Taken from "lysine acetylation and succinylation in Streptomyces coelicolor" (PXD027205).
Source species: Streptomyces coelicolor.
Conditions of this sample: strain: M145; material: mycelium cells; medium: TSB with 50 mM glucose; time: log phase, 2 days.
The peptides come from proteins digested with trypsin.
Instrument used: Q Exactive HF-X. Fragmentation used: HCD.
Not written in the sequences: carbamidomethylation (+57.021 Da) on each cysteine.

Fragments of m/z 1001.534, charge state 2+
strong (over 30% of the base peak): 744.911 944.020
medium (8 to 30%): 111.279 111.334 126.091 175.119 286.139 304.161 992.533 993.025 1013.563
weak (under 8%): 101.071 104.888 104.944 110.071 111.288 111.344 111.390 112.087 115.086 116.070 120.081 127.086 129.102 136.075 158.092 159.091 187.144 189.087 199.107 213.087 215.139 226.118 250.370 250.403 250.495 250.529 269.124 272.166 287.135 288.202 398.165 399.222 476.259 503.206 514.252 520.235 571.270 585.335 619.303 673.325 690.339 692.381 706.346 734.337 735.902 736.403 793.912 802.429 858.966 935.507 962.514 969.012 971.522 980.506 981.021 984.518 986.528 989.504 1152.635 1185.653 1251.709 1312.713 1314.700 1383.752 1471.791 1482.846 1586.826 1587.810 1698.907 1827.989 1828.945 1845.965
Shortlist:
#1 DK[+42.0106]LDGYVRPLIAVSEER: very strong
Intensity explained: 76% | Bond coverage: 13 of 16 | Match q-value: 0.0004 | Protein: Fructose-bisphosphate aldolase (fba, Q9X8R6) | Observed mass: 2001.053 Da | Order taken from the database: P9-I11, S14-E15
Annotation: 744.911: y13^2+, 944.020: y16^2+, 304.161: y2, 175.119: y1, 993.025: parent-NH3^2+, 1013.563: y9, 286.139: b2, 126.091: Imm-K(ac)-NH3, 992.533: parent-H2O^2+, 136.075: Imm-Y, 989.504: b8, 1698.907: b15, 690.339: y6, 1152.635: y10-NH3, 399.222: b3, 287.135: y2-NH3, 520.235: y4, 503.206: y4-NH3, 1251.709: y11-NH3, 1586.826: y14-NH3, 802.429: y14^2+, 1482.846: b13, 112.087: Imm-R-NH3, 734.337: b6, 1312.713: b11, 1471.791: y13-NH3, 158.092: y1-NH3, 1383.752: b12, 619.303: y5, 692.381: b12^2+, 793.912: y14-NH3^2+, 736.403: y13-NH3^2+, 935.507: y16-NH3^2+, 858.966: y15^2+, 585.335: y10^2+, 514.252: b4, 571.270: b5, 476.259: internal GYVR, 735.902: y13-H2O^2+